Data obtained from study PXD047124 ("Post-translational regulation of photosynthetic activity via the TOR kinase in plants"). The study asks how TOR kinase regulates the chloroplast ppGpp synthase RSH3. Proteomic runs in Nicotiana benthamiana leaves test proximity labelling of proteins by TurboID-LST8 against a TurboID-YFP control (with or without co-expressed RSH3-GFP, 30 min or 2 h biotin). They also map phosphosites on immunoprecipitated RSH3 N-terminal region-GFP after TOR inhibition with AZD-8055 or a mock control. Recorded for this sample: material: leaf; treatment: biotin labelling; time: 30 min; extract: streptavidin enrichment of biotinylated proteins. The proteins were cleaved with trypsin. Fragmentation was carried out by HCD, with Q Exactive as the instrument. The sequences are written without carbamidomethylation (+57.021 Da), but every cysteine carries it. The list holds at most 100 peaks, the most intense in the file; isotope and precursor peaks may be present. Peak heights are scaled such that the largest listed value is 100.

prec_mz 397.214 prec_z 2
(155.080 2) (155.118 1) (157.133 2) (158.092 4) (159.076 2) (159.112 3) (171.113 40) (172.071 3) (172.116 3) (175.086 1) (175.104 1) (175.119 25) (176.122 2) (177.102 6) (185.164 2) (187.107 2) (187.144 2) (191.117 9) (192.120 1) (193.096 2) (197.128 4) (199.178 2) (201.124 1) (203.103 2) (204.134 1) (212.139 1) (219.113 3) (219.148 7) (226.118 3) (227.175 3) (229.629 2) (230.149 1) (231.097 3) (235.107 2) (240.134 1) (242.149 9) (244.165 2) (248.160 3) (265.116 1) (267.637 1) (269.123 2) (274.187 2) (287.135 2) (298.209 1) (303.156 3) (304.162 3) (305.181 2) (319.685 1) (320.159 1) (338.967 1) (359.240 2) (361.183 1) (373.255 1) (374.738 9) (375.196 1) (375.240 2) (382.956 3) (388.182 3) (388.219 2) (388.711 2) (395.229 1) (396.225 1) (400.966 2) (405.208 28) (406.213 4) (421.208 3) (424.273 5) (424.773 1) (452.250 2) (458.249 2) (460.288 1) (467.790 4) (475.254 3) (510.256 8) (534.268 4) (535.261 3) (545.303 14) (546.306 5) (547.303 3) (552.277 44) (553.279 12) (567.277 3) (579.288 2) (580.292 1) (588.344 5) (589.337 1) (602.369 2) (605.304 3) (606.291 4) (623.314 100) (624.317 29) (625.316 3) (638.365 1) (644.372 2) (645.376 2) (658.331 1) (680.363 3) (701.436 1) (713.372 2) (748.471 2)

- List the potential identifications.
  GLAFTER
Estimated confidence: secure, 98%
Not ruled out: none

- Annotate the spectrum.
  {"175.119": "y1 +R", "304.162": "y2 +E", "405.208": "y3 +T", "552.277": "y4 +F", "623.314": "y5 +A", "171.113": "b2 +GL", "242.149": "b3 +A", "158.092": "y1-NH3", "287.135": "y2-NH3", "388.182": "y3-NH3", "534.268": "y4-H2O", "267.637": "y4-H2O^2", "605.304": "y5-H2O", "606.291": "y5-NH3", "303.156": "y5-H2O^2", "191.117": "int AF-CO", "203.103": "int TE-CO", "219.113": "int AF", "231.097": "int TE", "320.159": "int AFT", "172.116": "b2+i", "176.122": "y1+i", "192.120": "int AF-CO+i", "406.213": "y3+i", "553.279": "y4+i", "624.317": "y5+i", "625.316": "y5+2i"}

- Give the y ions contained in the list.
  y1, y2, y3, y4 and y5.

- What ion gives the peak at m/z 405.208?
  The peak at m/z 405.208 is the ion y3, which here means the last 3 residues (TER), charge 1+.